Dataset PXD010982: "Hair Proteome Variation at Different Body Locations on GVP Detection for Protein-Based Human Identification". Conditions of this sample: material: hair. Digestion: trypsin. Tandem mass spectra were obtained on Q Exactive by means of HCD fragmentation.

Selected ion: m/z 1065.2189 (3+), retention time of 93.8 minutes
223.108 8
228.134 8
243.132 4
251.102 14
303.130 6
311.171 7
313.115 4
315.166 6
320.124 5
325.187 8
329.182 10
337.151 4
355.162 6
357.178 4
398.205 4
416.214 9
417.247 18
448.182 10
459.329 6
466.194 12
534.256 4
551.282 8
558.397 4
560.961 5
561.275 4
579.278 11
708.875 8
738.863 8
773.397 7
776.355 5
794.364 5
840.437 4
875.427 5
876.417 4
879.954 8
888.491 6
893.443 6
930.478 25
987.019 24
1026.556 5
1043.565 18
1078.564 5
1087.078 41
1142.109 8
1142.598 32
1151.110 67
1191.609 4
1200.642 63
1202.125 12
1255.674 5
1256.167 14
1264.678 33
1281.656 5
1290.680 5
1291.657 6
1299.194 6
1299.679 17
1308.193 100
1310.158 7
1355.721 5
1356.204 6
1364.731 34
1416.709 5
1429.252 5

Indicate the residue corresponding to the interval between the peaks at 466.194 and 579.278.
Delta = 113.084; match: leucine or isoleucine (L/I) (residue mass 113.084).

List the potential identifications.
YSSQLSQVQSLITNVESQLAEIRSDLER, probability 99%

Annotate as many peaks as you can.
y3 at 417.247, y7 at 888.491, y12²⁺ at 708.875, y13²⁺ at 773.397, y15²⁺ at 879.954, y16²⁺ at 930.478, y17²⁺ at 987.019, y18²⁺ at 1043.565, y19²⁺ at 1087.078, y20²⁺ at 1151.110, y21²⁺ at 1200.642, y22²⁺ at 1264.678, y23²⁺ at 1308.193, y24²⁺ at 1364.731, b2 at 251.102, b4 at 466.194, b5 at 579.278, b7 at 794.364, b8 at 893.443, y19-NH3²⁺ at 1078.564, y20-H2O²⁺ at 1142.109, y20-NH3²⁺ at 1142.598, y22-H2O²⁺ at 1255.674, y22-NH3²⁺ at 1256.167, y23-H2O²⁺ at 1299.194, y23-NH3²⁺ at 1299.679, y24-H2O²⁺ at 1355.721, y24-NH3²⁺ at 1356.204, b3-H2O at 320.124, b4-H2O at 448.182, b5-H2O at 561.275, b7-H2O at 776.355, b8-H2O at 875.427, b8-NH3 at 876.417, a2 at 223.108, a5 at 551.282, int(QV) at 228.134, int(EI) at 243.132, int(SSQ) at 303.130, int(SQL-H2O) at 311.171, int(SQV) at 315.166, int(SQL) at 329.182, int(SSQL) at 416.214

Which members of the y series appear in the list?
y3, y7, y12, y13, y15, y16, y17, y18, y19, y20, y21, y22, y23 and y24.